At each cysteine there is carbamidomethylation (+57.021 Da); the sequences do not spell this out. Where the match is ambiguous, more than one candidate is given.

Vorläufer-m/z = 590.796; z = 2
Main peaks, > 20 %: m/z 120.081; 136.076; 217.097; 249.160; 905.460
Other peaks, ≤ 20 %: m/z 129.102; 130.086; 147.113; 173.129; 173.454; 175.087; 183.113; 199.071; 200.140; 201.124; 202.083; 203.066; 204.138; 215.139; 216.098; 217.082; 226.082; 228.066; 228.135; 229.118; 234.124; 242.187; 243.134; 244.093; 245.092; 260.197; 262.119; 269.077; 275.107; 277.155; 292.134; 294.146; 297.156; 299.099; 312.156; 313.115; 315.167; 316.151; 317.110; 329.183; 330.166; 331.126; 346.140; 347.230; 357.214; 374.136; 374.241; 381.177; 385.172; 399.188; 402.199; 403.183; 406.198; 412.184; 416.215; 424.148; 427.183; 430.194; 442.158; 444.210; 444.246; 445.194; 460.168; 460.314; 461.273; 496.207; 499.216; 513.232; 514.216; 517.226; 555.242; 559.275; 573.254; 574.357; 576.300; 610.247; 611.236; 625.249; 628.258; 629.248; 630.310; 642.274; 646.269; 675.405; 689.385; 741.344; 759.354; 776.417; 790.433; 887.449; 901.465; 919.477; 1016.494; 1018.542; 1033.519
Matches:
- FNEDTNLSLK, very strong
Modifications: none
Chemical formula: C51H81N13O19
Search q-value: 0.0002
Protein's organism: Fusobacterium nucleatum
Precursor neutral mass: 1179.577 Da
Residues the ladder does not order: none
Marked peaks: 120.081 -> imm(F), 147.113 -> y1, 347.230 -> y3, 260.197 -> y2, 675.405 -> y6, 262.119 -> b2, 245.092 -> b2-NH3, 129.102 -> y1-H2O, 919.477 -> y8, 790.433 -> y7, 130.086 -> y1-NH3, 460.314 -> y4, 574.357 -> y5, 1033.519 -> y9, 234.124 -> a2, 374.136 -> b3-NH3, 315.167 -> int(NLS), 901.465 -> y8-H2O, 1016.494 -> y9-NH3, 331.126 -> int(DTN), 313.115 -> int(DTN-H2O), 297.156 -> int(NLS-H2O), 329.183 -> int(TNL), 242.187 -> y2-H2O, 416.215 -> int(TNLS), 444.210 -> int(DTNL), 460.168 -> int(NEDT)
Probably co-isolated: YIESLDSNIK (2+, m/z 591.31): 277.155 -> b2, 374.241 -> y3, 406.198 -> b3, 461.273 -> y4, 576.300 -> y5, 689.385 -> y6, 776.417 -> y7, 905.460 -> y8, 1018.542 -> y9

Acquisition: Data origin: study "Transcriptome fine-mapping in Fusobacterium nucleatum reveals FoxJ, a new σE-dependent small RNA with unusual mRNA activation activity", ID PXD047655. The sample was prepared from Fusobacterium nucleatum subsp. nucleatum ATCC 23726. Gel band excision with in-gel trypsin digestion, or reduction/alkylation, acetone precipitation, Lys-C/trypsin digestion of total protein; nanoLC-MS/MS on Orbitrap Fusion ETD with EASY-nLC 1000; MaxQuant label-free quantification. Experimental condition: strain: ATCC 23726; material: cells; genome: NZ_CP028109.1. Digestion: trypsin. Spectra were acquired by HCD fragmentation; the instrument was Orbitrap Fusion.